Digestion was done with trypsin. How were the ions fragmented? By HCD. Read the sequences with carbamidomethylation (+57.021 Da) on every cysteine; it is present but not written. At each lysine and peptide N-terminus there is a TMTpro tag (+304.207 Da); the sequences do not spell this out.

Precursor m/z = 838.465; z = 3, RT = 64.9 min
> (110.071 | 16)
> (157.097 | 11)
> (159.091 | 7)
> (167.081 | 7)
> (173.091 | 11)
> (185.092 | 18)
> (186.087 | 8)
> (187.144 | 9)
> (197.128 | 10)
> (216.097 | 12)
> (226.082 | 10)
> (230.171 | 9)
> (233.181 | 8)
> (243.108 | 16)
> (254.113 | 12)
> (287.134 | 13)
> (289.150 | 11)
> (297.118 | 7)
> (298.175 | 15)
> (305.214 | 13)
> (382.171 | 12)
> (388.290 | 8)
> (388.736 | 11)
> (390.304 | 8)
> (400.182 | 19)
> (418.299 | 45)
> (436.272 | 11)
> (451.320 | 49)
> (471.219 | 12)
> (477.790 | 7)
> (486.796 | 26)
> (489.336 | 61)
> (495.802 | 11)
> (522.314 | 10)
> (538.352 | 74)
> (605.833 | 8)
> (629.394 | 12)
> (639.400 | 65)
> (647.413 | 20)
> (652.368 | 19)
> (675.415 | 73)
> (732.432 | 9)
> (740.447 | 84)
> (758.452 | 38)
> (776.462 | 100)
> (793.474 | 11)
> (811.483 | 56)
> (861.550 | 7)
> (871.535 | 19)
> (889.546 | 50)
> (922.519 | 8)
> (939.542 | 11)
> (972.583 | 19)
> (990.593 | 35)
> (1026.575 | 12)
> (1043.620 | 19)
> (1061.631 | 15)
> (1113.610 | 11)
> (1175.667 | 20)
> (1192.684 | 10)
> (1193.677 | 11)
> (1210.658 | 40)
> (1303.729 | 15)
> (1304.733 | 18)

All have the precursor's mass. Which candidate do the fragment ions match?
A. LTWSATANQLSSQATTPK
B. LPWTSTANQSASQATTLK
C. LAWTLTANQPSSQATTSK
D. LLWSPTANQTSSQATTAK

C, peptide LAWTLTANQPSSQATTSK. Matches (b and y ions) = 2 for A, 2 for B, 19 for C and 2 for D.

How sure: 0.99
Peak assignments: 157.097 is internal-PS-CO, 159.091 is immonium W, 167.081 is internal-PS-H2O, 173.091 is internal-TA, 185.092 is internal-PS, 186.087 is internal-AN, 216.097 is internal-SQ, 243.108 is internal-NQ, 287.134 is internal-TAN, 305.214 is cleaved tag, 390.304 is a1, 400.182 is internal-QPSS, 418.299 is b1, 451.320 is y1, 471.219 is internal-PSSQA, 489.336 is b2, 538.352 is y2, 605.833 is y9^2+, 639.400 is y3, 647.413 is a3, 675.415 is b3, 740.447 is y4, 758.452 is b4-H2O, 776.462 is b4, 793.474 is y5-H2O, 811.483 is y5, 861.550 is a5, 871.535 is b5-H2O, 889.546 is b5, 922.519 is y6-NH3, 939.542 is y6, 972.583 is b6-H2O, 990.593 is b6, 1026.575 is y7, 1043.620 is b7-H2O, 1061.631 is b7, 1113.610 is y8, 1175.667 is b8, 1210.658 is y9, 1303.729 is b9, 1304.733 is b9 13C